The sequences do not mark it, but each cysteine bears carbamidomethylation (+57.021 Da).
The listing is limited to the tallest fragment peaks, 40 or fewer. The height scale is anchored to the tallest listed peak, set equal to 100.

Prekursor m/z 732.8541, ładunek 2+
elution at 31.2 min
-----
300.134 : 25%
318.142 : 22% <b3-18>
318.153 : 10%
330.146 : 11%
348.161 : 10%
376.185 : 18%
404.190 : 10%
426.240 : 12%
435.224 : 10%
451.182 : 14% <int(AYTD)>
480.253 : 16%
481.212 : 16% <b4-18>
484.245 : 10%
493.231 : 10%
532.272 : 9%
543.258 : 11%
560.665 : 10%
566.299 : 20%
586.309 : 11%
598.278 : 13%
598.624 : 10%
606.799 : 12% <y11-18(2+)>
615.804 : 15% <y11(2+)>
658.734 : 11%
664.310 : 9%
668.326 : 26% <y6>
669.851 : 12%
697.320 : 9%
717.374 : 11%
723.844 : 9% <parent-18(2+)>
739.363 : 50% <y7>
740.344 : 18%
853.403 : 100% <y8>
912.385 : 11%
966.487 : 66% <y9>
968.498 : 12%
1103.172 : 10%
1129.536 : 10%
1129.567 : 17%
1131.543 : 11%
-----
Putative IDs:
1. FSTYLNAAYTDAK	very high, 99%
Chemical formula: C67H97N15O22 | Error: +0.3 ppm | Cleavages seen: 5 of 12 | Protein match: TonB-dependent receptor (CCNA_00185, A0A0H3C662) | Residues: 668-680 | Organism: Caulobacter vibrioides | Precursor neutral mass: 1463.694 Da

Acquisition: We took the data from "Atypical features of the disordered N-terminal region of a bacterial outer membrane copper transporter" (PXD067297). The sample is from Caulobacter vibrioides NA1000. Sample conditions: strain: NA1000; medium: PYE. Enzymatic digestion was performed using trypsin. Measured on timsTOF Pro.